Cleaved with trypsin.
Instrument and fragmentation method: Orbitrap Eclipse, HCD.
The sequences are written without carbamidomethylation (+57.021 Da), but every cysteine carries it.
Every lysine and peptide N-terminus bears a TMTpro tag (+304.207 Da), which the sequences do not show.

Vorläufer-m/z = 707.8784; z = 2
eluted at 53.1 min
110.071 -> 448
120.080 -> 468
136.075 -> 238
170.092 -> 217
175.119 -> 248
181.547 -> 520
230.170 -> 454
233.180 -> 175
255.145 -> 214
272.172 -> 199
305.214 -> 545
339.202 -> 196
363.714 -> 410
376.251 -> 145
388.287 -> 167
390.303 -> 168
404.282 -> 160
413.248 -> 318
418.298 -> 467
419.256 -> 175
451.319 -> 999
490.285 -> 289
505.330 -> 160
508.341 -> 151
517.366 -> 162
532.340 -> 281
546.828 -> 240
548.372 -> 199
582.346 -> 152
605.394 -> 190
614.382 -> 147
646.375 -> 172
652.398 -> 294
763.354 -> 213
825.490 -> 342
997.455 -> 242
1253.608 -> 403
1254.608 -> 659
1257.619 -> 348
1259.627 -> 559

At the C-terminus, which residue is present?
R, that is, arginine.

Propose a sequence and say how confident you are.
LSFPFSCPR
Assignment confidence: 0.99

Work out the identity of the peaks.
120.08: imm(F), 175.12: y1, 255.15: y2-NH3, 272.17: y2, 305.21: cleaved tag, 390.30: a1, 418.30: b1, 505.33: b2, 652.40: b3, 763.35: y6, 997.46: y8

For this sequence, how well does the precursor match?
Referenced to the computed m/z of 707.8772, the error is +1.6 ppm.

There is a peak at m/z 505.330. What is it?
m/z 505.330: b2, the first 2 residues (LS), charge 1+.